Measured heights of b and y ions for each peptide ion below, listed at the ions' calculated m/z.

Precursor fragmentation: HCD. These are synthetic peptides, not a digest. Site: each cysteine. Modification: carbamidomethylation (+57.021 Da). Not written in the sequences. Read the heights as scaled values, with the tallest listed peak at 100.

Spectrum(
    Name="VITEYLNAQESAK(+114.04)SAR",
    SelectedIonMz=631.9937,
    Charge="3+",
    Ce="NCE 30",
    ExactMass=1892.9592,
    peak_mz=np.array([175.119,213.160,246.156,314.207,333.188,443.250,531.270,575.326,588.292,606.313,644.834,646.363,726.365,733.395,790.887,841.411,862.438,904.477,990.496,1032.536,1061.533,1175.576,1288.660]),
    height=np.array([22,89,10,16,51,6,18,37,35,10,27,32,55,86,15,61,100,7,73,19,67,73,15]),
    ann=["y1","b2","y2","b3","y3","b4","y9(2+)","y4","y10(2+)","b5","y11(2+)","y5","y12(2+)","y6","y13(2+)","y14(2+)","y7","b8","y8","b9","y9","y10","y11"]
)

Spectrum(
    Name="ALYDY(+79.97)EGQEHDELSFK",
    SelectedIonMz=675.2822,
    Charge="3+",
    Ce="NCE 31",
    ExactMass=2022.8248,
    peak_mz=np.array([147.113,185.128,294.181,381.213,438.217,494.297,595.278,623.340,659.799,738.367,781.314,838.827,875.426,920.359,1004.468,1189.548,1318.591]),
    height=np.array([33,35,15,20,4,3,17,12,13,13,48,86,17,100,11,15,3]),
    ann=["y1","b2","y2","y3","y7(2+)","y4","y10(2+)","y5","y11(2+)","y6","y12(2+)","y13(2+)","y7","y14(2+)","y8","y10","y11"]
)

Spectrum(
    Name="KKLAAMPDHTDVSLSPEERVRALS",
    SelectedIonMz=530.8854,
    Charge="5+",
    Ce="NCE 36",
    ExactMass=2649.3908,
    peak_mz=np.array([106.050,110.071,129.102,219.134,256.681,257.197,322.202,351.224,352.865,370.281,381.875,403.541,415.746,428.241,441.318,480.267,496.771,512.355,528.793,545.341,547.295,572.309,599.315,604.808,628.852,637.657,643.396,654.342,670.008,672.367,697.858,713.688,721.902,737.367,779.415,829.939,898.469,955.982,1004.508]),
    height=np.array([6,26,27,1,3,6,4,7,15,3,3,3,35,2,7,7,3,22,100,2,2,98,27,18,52,9,7,9,58,58,12,6,26,2,23,24,7,4,2]),
    ann=["y1","H immonium","b2(2+)","y2","b5(2+)","b2","b6(2+)","y6(2+)","y9(3+)","b3","y10(3+)","b11(3+)","y7(2+)","b8(2+)","b4","y8(2+)","b9(2+)","b5","y9(2+)","y5","b10(2+)","y10(2+)","y16(3+)","b11(2+)","y11(2+)","y17(3+)","b6","b12(2+)","y18(3+)","y12(2+)","b13(2+)","y19(3+)","y13(2+)","y20(3+)","y14(2+)","y15(2+)","y16(2+)","y17(2+)","y18(2+)"]
)

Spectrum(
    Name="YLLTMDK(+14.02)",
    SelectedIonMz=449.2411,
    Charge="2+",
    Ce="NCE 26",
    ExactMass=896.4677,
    peak_mz=np.array([161.128,276.155,277.155,311.167,390.239,407.196,508.244,621.328,622.327,734.412]),
    height=np.array([5,3,27,1,1,6,26,100,17,18]),
    ann=["y1","y2","b2","y5(2+)","b3","y3","y4","y5","b5","y6"]
)

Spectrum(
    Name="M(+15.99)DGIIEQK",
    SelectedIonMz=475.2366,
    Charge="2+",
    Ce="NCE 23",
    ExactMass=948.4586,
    peak_mz=np.array([147.113,263.070,275.171,320.091,404.214,433.175,517.298,546.259,630.382,675.302,687.404,802.430]),
    height=np.array([20,54,31,20,54,45,100,19,19,12,79,30]),
    ann=["y1","b2","y2","b3","y3","b4","y4","b5","y5","b6","y6","y7"]
)

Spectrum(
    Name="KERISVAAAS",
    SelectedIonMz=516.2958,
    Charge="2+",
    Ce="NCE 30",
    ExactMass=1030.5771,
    peak_mz=np.array([106.050,177.087,248.124,319.161,357.219,392.737,428.256,463.775,527.330,713.430,784.468,855.505,903.489,926.542]),
    height=np.array([7,19,3,2,2,20,93,100,1,5,13,23,2,5]),
    ann=["y1","y2","y3","y4","b6(2+)","b7(2+)","b8(2+)","b9(2+)","b4","b6","b7","b8","y9","b9"]
)

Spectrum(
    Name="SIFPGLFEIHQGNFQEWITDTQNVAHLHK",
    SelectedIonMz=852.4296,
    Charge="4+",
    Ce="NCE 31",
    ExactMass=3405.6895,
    peak_mz=np.array([147.113,201.123,284.172,348.192,397.256,524.288,534.315,605.352,607.308,632.326,688.868,694.345,704.420,781.907,794.401,818.463,846.429,931.456,946.522,988.158,1020.509,1047.569,1069.524,1162.596,1202.083,1263.644,1376.728,1562.807,1691.850]),
    height=np.array([13,100,25,17,13,14,27,33,5,23,13,3,8,10,16,23,5,5,14,5,32,22,20,25,12,64,17,4,4]),
    ann=["y1","b2","y2","b3","y3","y9(2+)","y4","y5","y15(3+)","y11(2+)","y12(2+)","y17(3+)","y6","y13(2+)","b14(2+)","y7","y14(2+)","y23(3+)","y8","y25(3+)","y26(3+)","y9","y18(2+)","y10","y20(2+)","y11","y12","y13","y14"]
)

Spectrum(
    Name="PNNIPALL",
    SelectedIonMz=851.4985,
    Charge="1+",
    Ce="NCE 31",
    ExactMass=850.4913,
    peak_mz=np.array([212.103,245.186,326.146,413.276,439.230,526.360,536.283,607.320,720.404]),
    height=np.array([17,5,100,24,29,2,2,5,4]),
    ann=["b2","y2","b3","y4","b4","y5","b5","b6","b7"]
)

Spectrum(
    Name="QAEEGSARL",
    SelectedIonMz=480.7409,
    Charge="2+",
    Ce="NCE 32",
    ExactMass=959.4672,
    peak_mz=np.array([132.102,200.103,223.640,288.203,329.146,359.240,415.194,446.272,503.294,632.336,761.379,832.416]),
    height=np.array([3,12,1,6,5,14,45,18,100,61,69,23]),
    ann=["y1","b2","y4(2+)","y2","b3","y3","b8(2+)","y4","y5","y6","y7","y8"]
)

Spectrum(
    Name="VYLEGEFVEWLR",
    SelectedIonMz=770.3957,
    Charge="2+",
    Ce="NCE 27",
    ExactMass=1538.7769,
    peak_mz=np.array([175.119,263.139,376.223,474.282,505.266,603.325,639.330,691.330,702.393,720.862,838.398,849.462,978.504,1035.526,1164.568,1277.652]),
    height=np.array([35,100,24,11,6,27,10,8,20,6,8,39,17,87,84,73]),
    ann=["y1","b2","b3","y3","b4","y4","y10(2+)","b6","y5","y11(2+)","b7","y6","y7","y8","y9","y10"]
)

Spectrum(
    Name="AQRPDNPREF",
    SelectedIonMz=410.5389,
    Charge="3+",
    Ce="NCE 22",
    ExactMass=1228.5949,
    peak_mz=np.array([166.086,178.606,200.103,274.645,284.646,331.666,341.667,356.204,390.193,437.706,451.230,468.244,515.757,532.765,548.283,568.284,579.786,662.326,682.327,777.353,874.405]),
    height=np.array([6,5,11,29,7,2,18,8,1,6,6,4,100,13,70,16,75,9,13,2,2]),
    ann=["y1","b3(2+)","b2","y4(2+)","b5(2+)","y5(2+)","b6(2+)","b3","b7(2+)","y7(2+)","y3","b8(2+)","y8(2+)","b9(2+)","y4","b5","y9(2+)","y5","b6","y6","y7"]
)

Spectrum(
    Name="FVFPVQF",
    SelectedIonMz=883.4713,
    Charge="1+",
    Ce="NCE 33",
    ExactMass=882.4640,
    peak_mz=np.array([166.086,247.144,294.145,393.213,394.213,490.266,491.265,590.334,637.334,718.392,736.403]),
    height=np.array([11,62,99,12,12,100,19,6,43,6,6]),
    ann=["y1","b2","y2","y3","b3","y4","b4","b5","y5","b6","y6"]
)